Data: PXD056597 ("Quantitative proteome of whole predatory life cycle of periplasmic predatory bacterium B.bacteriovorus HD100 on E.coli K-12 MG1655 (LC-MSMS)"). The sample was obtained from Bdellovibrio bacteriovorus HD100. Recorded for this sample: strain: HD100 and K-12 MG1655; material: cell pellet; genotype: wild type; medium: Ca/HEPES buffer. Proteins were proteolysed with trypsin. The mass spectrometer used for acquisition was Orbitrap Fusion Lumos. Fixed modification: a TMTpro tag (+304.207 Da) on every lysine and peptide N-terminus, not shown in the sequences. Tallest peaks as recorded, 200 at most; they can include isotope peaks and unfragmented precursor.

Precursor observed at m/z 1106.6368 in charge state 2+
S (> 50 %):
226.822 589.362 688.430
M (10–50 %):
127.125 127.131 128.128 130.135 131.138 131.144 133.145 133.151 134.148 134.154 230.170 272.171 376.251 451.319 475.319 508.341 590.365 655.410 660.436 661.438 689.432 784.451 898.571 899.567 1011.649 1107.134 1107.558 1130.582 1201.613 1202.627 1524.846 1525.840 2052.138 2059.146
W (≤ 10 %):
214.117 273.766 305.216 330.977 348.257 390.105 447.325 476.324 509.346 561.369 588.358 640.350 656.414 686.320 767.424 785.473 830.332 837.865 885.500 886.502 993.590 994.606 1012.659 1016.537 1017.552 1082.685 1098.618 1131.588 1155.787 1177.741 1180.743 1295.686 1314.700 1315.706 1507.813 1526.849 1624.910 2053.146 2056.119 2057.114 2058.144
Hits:
  AVNVPLLANMTEFGK | 99%
Monoisotopic mass: 2211.2583 Da | Cleavages seen: 13 of 14 | From protein: Methylisocitrate lyase (Bd2502, Q6MKA5) | Residues: 206-220 | Species: Bdellovibrio bacteriovorus | Precursor neutral mass: 2211.259 Da
Annotated peaks:
589.362  b3
688.430  b4
376.251  b1
127.131  tag reporter
127.125  tag reporter
134.154  tag reporter
508.341  y2
128.128  tag reporter
660.436  a4
475.319  b2
134.148  tag reporter
689.432  b4 isotope
1524.846  y11
655.410  y3
133.145  tag reporter
590.365  b3 isotope
661.438  a4 isotope
133.151  tag reporter
131.138  tag reporter
1201.613  y8
451.319  y1
784.451  y4
130.135  tag reporter
131.144  tag reporter
899.567  b6 isotope
1130.582  y7
1011.649  b7
898.571  b6
885.500  y5
348.257  a1
476.324  b2 isotope
561.369  a3
1131.588  y7 isotope
1507.813  y11-17
305.216  tag ion
447.325  a2
1315.706  y9 isotope
1016.537  y6
1314.700  y9
767.424  y4-17
886.502  y5 isotope
1012.659  b7 isotope
1082.685  b8
656.414  y3 isotope
509.346  y2 isotope
640.350  internal PLLANM
214.117  internal VN